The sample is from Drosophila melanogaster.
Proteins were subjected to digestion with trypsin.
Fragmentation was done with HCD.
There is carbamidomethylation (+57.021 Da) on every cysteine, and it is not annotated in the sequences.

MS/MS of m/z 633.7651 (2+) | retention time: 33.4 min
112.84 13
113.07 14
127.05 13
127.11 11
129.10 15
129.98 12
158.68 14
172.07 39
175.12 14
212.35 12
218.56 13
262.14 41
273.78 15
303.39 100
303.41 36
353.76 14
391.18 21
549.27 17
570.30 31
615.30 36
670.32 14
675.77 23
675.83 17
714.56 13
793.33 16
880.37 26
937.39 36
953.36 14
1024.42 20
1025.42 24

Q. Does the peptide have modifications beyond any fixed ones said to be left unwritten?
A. The answer is no.

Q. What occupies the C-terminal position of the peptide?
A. R, arginine.

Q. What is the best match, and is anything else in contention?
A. GNASGSDESSAER, high

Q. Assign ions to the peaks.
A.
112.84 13 ?
113.07 14 ?
127.05 13 ?
127.11 11 ?
129.10 15 ?
129.98 12 ?
158.68 14 ?
172.07 39 b2
175.12 14 y1
212.35 12 ?
218.56 13 ?
262.14 41 ?
273.78 15 ?
303.39 100 ?
303.41 36 ?
353.76 14 ?
391.18 21 ?
549.27 17 y5
570.30 31 ?
615.30 36 ?
670.32 14 ?
675.77 23 ?
675.83 17 ?
714.56 13 ?
793.33 16 y7
880.37 26 y8
937.39 36 y9
953.36 14 ?
1024.42 20 y10
1025.42 24 y10 isotope

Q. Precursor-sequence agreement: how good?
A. Compared with the calculated m/z (633.7633), the error amounts to +2.9 ppm.